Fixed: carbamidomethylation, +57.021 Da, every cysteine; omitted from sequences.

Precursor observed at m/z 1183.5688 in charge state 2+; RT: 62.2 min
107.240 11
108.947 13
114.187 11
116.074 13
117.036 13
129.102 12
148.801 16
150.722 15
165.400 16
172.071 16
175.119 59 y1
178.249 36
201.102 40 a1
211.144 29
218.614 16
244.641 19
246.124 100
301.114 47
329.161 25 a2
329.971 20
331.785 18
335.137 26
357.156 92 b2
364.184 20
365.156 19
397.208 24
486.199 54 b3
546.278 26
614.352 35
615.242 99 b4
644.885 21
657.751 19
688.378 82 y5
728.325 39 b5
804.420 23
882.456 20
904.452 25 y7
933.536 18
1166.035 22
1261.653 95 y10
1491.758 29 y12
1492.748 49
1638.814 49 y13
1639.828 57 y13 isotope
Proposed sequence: [Acetyl]-WQEELFTEPFITDWVIDR, 90%
Modified residues: acetylation on the N-terminus
Formula: C112H156N24O33
Calculated monoisotopic mass: 2365.1267 Da
Mass error: -1.5 ppm
Bonds covered: 9 of 17
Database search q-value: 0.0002
Observed mass: 2365.123 Da

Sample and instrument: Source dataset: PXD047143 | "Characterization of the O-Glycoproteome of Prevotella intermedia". The specimen is from Prevotella intermedia ATCC 25611 = DSM 20706. Sample details: strain: ATCC 25611. Digestion was done with trypsin. Spectra from Orbitrap Fusion Lumos.